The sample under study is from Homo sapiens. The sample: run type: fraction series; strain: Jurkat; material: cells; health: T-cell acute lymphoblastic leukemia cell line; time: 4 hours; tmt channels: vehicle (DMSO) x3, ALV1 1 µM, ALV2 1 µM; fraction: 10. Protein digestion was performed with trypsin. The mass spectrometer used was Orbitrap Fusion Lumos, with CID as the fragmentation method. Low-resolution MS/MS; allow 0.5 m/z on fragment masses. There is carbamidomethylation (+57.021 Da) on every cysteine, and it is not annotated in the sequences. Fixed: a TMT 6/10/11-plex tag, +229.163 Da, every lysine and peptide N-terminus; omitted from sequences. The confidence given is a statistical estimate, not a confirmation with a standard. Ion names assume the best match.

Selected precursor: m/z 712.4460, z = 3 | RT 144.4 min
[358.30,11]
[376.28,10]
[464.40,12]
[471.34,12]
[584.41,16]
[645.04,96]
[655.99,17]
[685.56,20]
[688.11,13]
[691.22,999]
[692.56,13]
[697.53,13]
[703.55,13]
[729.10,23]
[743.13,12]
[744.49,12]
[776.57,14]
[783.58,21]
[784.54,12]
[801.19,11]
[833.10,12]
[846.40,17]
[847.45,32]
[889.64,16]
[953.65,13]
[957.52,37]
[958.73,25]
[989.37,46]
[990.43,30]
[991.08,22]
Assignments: 645.04 b7^2 | 847.45 y5
Interpretation: QLLLSFKPVM[+15.9949]QK [fairly high]
Molecular formula: C91[13C]12H174N19[15N]3O23S; Theoretical neutral mass: 2134.3157 Da; Precursor error: +0.2 ppm; Bond coverage: 1 of 11; Protein: Eukaryotic translation initiation factor 4 gamma 2 (EIF4G2, P78344); Neutral mass: 2134.316 Da